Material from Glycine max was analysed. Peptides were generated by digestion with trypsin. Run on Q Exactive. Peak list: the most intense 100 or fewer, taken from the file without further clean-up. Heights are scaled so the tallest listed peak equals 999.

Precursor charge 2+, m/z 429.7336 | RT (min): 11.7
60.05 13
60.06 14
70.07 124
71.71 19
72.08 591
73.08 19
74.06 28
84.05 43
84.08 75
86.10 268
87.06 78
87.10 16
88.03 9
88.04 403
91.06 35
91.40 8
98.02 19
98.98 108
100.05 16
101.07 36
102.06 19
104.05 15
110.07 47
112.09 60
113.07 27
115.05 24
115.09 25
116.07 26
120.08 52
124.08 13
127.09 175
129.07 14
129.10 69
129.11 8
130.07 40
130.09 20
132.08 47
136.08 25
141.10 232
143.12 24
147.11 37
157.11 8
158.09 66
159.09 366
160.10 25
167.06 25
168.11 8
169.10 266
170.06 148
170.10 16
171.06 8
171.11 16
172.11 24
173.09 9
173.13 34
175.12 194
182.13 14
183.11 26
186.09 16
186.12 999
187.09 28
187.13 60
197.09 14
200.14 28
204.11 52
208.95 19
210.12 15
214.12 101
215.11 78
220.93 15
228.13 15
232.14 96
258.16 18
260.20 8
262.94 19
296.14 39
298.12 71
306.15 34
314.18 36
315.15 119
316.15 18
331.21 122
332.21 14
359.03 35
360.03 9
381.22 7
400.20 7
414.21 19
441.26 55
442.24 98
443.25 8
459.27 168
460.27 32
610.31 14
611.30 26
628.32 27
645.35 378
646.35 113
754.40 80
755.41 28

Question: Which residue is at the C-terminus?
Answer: Arginine, i.e. R.

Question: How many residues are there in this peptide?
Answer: The peptide is 7 residues long.

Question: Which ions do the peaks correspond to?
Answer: 175.12 = y1 | 232.14 = y2 | 331.21 = y3 | 459.27 = y4 | 645.35 = y5 | 214.12 = b2 | 400.20 = b3 | 157.11 = y1-H2O | 158.09 = y1-NH3 | 215.11 = y2-NH3 | 314.18 = y3-NH3 | 441.26 = y4-H2O | 442.24 = y4-NH3 | 628.32 = y5-NH3 | 197.09 = b2-NH3 | 87.06 = a1 | 186.12 = a2 | 200.14 = internal QV-CO | 228.13 = internal QV | 315.15 = internal WQ | 414.21 = internal VWQ | 72.08 = imm. V | 84.05 = imm. Q-NH3 | 101.07 = imm. Q | 112.09 = imm. R-NH3 | 129.11 = imm. R | 159.09 = imm. W | 73.08 = imm. V isotope | 160.10 = imm. W isotope | 187.13 = a2 isotope | 316.15 = internal WQ isotope | 332.21 = y3 isotope | 443.25 = y4-NH3 isotope | 460.27 = y4 isotope | 646.35 = y5 isotope

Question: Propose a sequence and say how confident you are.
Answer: NVWQVGR, probability 0.99

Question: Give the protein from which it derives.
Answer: 2-hydroxyisoflavanone synthase (IFS2, Q9SWR5), residues 396 to 402 (not unique: other genes encoding it, 7).

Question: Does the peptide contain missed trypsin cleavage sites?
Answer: Missed sites: 0.

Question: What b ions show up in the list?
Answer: b2 and b3.